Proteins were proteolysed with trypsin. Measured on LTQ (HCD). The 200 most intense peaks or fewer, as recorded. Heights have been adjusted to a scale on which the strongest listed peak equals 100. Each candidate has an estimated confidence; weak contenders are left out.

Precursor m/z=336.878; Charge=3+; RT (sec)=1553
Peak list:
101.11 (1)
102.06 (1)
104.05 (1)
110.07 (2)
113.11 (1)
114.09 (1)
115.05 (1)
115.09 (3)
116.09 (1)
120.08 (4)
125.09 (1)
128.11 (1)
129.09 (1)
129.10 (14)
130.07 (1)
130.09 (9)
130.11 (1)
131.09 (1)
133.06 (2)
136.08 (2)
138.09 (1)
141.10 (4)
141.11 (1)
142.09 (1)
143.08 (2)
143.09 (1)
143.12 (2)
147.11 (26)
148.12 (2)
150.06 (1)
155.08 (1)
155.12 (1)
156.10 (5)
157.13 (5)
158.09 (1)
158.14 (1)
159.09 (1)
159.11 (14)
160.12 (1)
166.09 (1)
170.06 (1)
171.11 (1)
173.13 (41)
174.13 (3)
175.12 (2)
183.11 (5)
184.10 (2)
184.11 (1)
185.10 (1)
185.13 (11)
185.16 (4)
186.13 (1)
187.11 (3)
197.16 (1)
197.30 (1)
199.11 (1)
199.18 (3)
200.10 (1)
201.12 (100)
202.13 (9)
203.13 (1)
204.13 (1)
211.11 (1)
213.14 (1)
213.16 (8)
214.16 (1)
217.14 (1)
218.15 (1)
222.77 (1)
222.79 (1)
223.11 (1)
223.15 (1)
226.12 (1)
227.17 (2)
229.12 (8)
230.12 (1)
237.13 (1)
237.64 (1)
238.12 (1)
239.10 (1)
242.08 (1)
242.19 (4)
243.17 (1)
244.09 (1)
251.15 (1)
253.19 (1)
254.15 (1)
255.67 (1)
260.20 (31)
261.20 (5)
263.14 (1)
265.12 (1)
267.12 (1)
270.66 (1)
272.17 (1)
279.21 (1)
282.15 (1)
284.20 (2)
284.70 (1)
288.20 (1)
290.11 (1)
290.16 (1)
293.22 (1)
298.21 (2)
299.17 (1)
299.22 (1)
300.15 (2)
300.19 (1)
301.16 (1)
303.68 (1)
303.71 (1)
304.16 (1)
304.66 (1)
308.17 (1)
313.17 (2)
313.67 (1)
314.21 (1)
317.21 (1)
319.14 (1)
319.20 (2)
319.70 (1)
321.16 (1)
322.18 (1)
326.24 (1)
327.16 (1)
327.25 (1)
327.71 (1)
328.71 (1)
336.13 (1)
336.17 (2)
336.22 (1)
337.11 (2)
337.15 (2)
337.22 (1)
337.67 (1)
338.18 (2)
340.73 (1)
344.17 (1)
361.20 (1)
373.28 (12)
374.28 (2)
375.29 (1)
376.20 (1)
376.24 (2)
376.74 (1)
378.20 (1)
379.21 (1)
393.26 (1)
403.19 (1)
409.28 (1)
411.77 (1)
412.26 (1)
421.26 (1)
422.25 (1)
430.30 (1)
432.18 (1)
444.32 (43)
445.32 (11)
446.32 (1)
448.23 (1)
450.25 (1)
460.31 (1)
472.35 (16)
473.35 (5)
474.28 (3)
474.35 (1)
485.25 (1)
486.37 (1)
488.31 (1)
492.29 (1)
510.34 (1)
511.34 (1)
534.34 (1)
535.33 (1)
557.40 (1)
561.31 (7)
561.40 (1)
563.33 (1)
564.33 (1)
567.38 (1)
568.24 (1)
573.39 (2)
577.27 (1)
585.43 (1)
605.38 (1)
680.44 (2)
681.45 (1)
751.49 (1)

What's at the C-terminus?
Lysine (K).

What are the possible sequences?
SVAAGLHLIK (99%)

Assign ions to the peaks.
101.11 imm. K, 110.07 imm. H, 129.10 y1-H2O, 130.09 y1-NH3, 130.11 y1-H2O isotope, 131.09 y1-NH3 isotope, 147.11 y1, 148.12 y1 isotope, 159.11 a2, 160.12 a2 isotope, 187.11 b2, 200.10 internal AAG, 242.19 y2-H2O, 243.17 y2-NH3, 255.67 y4^2+, 260.20 y2, 261.20 y2 isotope, 299.17 internal VAAG, 308.17 internal GLH, 340.73 y6^2+, 373.28 y3, 374.28 y3 isotope, 375.29 y3 2nd isotope, 376.24 y7^2+, 376.74 y7^2+ isotope, 379.21 internal AGLH, 411.77 y8^2+, 412.26 y8^2+ isotope, 421.26 internal GLHL, 510.34 y4, 511.34 y4 isotope, 680.44 y6, 681.45 y6 isotope, 751.49 y7

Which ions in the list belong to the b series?
b2.

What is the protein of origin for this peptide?
Exocyst complex component SEC8 (SEC8, Q93YU5), residues 394 to 403; the same sequence is also encoded elsewhere (other genes: 3).

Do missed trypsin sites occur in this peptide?
It has none.

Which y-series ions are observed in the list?
y1, y2, y3, y4, y6, y7 and y8.